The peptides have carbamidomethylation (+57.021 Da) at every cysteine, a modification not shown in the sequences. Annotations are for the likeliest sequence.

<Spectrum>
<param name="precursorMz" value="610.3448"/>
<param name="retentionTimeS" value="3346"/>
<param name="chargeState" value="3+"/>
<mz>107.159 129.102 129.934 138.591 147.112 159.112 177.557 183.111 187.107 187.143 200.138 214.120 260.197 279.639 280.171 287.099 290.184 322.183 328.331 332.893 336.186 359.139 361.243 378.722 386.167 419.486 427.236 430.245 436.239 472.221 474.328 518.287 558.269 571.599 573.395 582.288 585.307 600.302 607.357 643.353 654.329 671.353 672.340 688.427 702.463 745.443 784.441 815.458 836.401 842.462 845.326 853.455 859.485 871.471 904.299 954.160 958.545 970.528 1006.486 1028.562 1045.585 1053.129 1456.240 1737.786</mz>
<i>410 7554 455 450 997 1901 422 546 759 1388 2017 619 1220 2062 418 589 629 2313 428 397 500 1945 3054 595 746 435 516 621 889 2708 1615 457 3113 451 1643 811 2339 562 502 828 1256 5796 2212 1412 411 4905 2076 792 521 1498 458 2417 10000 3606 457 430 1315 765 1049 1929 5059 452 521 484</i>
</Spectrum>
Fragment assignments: y1-H2O (129.102); y1 (147.112); int SV-CO (159.112); b2-NH3 (183.111); int SV (187.107); b2 (200.138); int VN (214.120); y2 (260.197); b5 2+ (279.639); b3-NH3 (280.171); int NGD (287.099); b6 2+ (336.186); int PNM(+15.99) (359.139); y3 (361.243); int VNGD (386.167); b8-H2O 2+ (427.236); y8 2+ (430.245); b8 2+ (436.239); int PNM(+15.99)I (472.221); y4 (474.328); b5 (558.269); y5 (573.395); int PNM(+15.99)II (585.307); b6-CH4SO (607.357); a6 (643.353); b6-NH3 (654.329); b6 (671.353); int PNM(+15.99)IIS (672.340); y6 (688.427); y7 (745.443); b7 (784.441); y15 2+ (815.458); y8-NH3 (842.462); b8-H2O (853.455); y8 (859.485); b8 (871.471); y9 (958.545); b9 (970.528); y10-NH3 (1028.562); y10 (1045.585)
Top candidate: AKPNM(+15.99)IISVNGDVITIK, 99%
Modified residues: oxidation on M5; Elemental formula: C80H141N21O25S; Error: -0.1 ppm; Explained intensity: 85%; Source protein: Fatty acid-binding protein, adipocyte (FABP4, P15090); Residues: 37-53; Stretches of unproven order: A1-K2, P3-M5

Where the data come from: The origin of the sample is Homo sapiens. The technique used to fragment the peptides was HCD.